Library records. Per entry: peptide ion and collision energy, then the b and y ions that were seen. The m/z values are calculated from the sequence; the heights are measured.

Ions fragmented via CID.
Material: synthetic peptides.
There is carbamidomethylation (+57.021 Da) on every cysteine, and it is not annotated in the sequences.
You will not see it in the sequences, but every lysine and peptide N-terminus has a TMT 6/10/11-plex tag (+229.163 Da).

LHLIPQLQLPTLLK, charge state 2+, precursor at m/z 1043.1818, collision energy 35
343.254	7	b1
376.276	4	y1
480.313	22	b2
489.360	3	y2
586.871	1	b8(2+)
593.397	43	b3
602.444	2	y3
643.413	2	b9(2+)
706.481	59	b4
800.544	30	y5
872.058	5	y13(2+)
913.628	9	y6
931.593	3	b6
1154.771	5	y8
1172.735	5	b8
1282.830	2	y9
1285.819	9	b9
1379.882	100	y10
1382.872	1	b10
1492.966	10	y11
1597.004	1	b12
1606.051	4	y12
1710.088	3	b13
1743.109	2	y13

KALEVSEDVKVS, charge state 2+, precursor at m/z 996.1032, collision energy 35
562.376	6	y3
587.428	12	b1
658.465	7	b2
661.445	29	y4
665.885	6	b8(2+)
771.549	8	b3
776.472	6	y5
894.048	100	b10(2+)
900.592	21	b4
905.514	3	y6
943.582	66	b11(2+)
999.660	4	b5
1086.692	3	b6
1091.615	10	y8
1215.735	6	b7
1220.657	5	y9
1330.762	43	b8
1333.741	6	y10
1404.778	11	y11
1429.830	7	b9

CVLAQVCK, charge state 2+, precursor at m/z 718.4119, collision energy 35
376.276	30	y1
390.201	73	b1
489.269	70	b2
536.306	76	y2
602.353	80	b3
635.375	54	y3
673.390	80	b4
763.433	53	y4
801.449	67	b5
834.471	100	y5
900.517	45	b6
947.555	84	y6
1046.623	45	y7
1060.548	14	b7

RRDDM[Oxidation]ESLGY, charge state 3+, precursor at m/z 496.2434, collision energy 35
182.081	23	y1
193.639	10	b1(2+)
239.103	26	y2
271.690	10	b2(2+)
329.203	6	b3(2+)
352.187	4	y3
386.717	51	b4(2+)
439.219	3	y4
460.234	10	b5(2+)
524.756	9	b6(2+)
551.229	3	y9(2+)
568.261	24	y5
624.814	51	b8(2+)
653.325	100	b9(2+)
715.297	6	y6
772.426	1	b4

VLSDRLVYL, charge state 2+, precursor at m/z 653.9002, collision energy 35
295.165	15	y2
329.239	31	b1
400.745	44	b5(2+)
442.323	20	b2
457.287	20	b6(2+)
507.318	69	y4
529.355	9	b3
588.353	100	b8(2+)
644.382	77	b4
663.419	72	y5
778.446	5	y6
800.483	3	b5
865.478	27	y7
913.567	2	b6
978.562	62	y8
1012.635	14	b7
1175.699	2	b8

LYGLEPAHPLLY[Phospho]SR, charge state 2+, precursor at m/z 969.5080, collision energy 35
343.254	11	b1
505.181	7	y3
506.318	14	b2
555.811	2	b8(2+)
563.339	16	b3
567.279	2	y9(2+)
604.337	1	b9(2+)
618.265	6	y4
631.800	3	y10(2+)
660.879	2	b10(2+)
676.423	26	b4
688.342	1	y11(2+)
717.421	3	b11(2+)
731.349	12	y5
798.385	9	y13(2+)
805.466	100	b5
828.402	57	y6
838.936	10	b12(2+)
882.452	3	b13(2+)
902.518	7	b6
973.556	5	b7
1036.498	15	y8
1110.615	40	b8
1133.550	80	y9
1207.667	2	b9
1262.593	3	y10
1320.751	5	b10
1375.677	3	y11
1432.698	7	y12
1433.835	16	b11
1595.762	6	y13
1676.865	1	b12
1763.897	2	b13

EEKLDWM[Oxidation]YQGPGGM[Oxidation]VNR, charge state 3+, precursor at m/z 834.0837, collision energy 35
537.316	100	b5(2+)
630.355	5	b6(2+)
703.873	10	b7(2+)
746.361	5	y7
785.405	19	b8(2+)
803.383	19	y8
849.434	14	b9(2+)
877.945	10	b10(2+)
1427.620	10	y12

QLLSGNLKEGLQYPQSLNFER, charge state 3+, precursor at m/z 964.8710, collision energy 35
358.229	30	b1
451.230	4	y3
471.313	27	b2
495.754	1	y8(2+)
565.273	10	y4
584.397	29	b3
656.921	41	b8(2+)
671.429	16	b4
678.357	7	y5
721.443	43	b9(2+)
728.450	4	b5
749.953	37	b10(2+)
765.389	14	y6
806.495	44	b11(2+)
842.493	16	b6
870.525	96	b12(2+)
893.448	4	y7
952.056	60	b13(2+)
969.518	3	y14(2+)
990.500	100	y8
1000.583	3	b14(2+)
1026.060	11	y15(2+)
1064.612	19	b15(2+)
1083.081	4	y16(2+)
1108.128	9	b16(2+)
1111.592	26	y17(2+)
1153.564	51	y9
1155.108	56	y18(2+)
1164.670	7	b17(2+)
1211.650	56	y19(2+)
1221.692	17	b18(2+)
1268.192	77	y20(2+)
1281.622	26	y10
1295.226	9	b19(2+)
1312.835	3	b8
1359.747	39	b20(2+)
1394.706	9	y11
1441.878	3	b9
1451.728	40	y12
1580.770	16	y13
1611.983	3	b11
1740.042	4	b12
1903.105	6	b13
1938.028	1	y14

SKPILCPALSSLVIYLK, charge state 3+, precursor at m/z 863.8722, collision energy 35
376.276	19	y1
442.802	3	b4(2+)
489.360	21	y2
499.344	5	b5(2+)
579.359	20	b6(2+)
627.886	1	b7(2+)
652.423	52	y3
663.404	38	b8(2+)
668.426	2	y10(2+)
674.460	5	b2
716.952	2	y11(2+)
719.946	36	b9(2+)
763.462	36	b10(2+)
765.507	55	y4
806.978	27	b11(2+)
884.597	3	b4
913.055	100	b13(2+)
969.597	61	b14(2+)
977.660	8	y6
997.681	7	b5
1051.128	31	b15(2+)
1064.692	9	y7
1107.670	19	b16(2+)
1151.724	14	y8
1157.712	9	b6
1264.808	3	y9
1325.802	2	b8
1432.898	4	y11
1438.886	1	b9

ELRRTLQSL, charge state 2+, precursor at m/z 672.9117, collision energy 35
359.213	14	b1
392.753	5	b4(2+)
437.267	5	y7(2+)
472.297	5	b2
493.809	39	y8(2+)
499.819	5	b6(2+)
563.848	9	b7(2+)
607.364	100	b8(2+)
628.398	11	b3
717.425	7	y6
784.499	2	b4
873.526	2	y7
986.611	14	y8

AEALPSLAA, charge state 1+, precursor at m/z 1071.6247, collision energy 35
430.250	22	b2
458.261	3	y5
501.287	36	b3
571.345	1	y6
614.371	100	b4
711.424	4	b5
798.456	12	b6
911.540	40	b7
982.577	66	b8

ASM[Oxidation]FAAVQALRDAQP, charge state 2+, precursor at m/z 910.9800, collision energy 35
586.294	4	y5
753.900	29	b12(2+)
760.880	4	y14(2+)
770.416	4	y7
789.419	7	b13(2+)
824.417	4	b6
853.448	100	b14(2+)
997.543	4	y9
1051.544	4	b8
1068.580	7	y10
1139.617	4	y11

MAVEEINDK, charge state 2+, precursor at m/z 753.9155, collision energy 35
359.718	3	y4(2+)
361.211	21	b1
376.276	89	y1
432.248	36	b2
491.303	8	y2
531.316	26	b3
605.346	27	y3
660.359	37	b4
718.430	30	y4
789.401	42	b5
847.472	28	y5
902.485	24	b6
976.515	40	y6
1016.528	11	b7
1075.583	23	y7
1131.555	100	b8
1146.620	36	y8

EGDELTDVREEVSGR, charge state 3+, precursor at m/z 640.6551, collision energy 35
416.234	1	b2
418.241	4	y4
466.251	100	y8(2+)
531.261	7	b3
547.283	2	y5
622.820	2	b9(2+)
630.831	5	y11(2+)
660.304	4	b4
676.326	3	y6
687.341	2	b10(2+)
695.352	10	y12(2+)
751.862	2	b11(2+)
752.866	3	y13(2+)
773.388	2	b5
781.376	1	y14(2+)
801.396	4	b12(2+)
844.912	2	b13(2+)
873.423	3	b14(2+)
874.436	1	b6
989.462	30	b7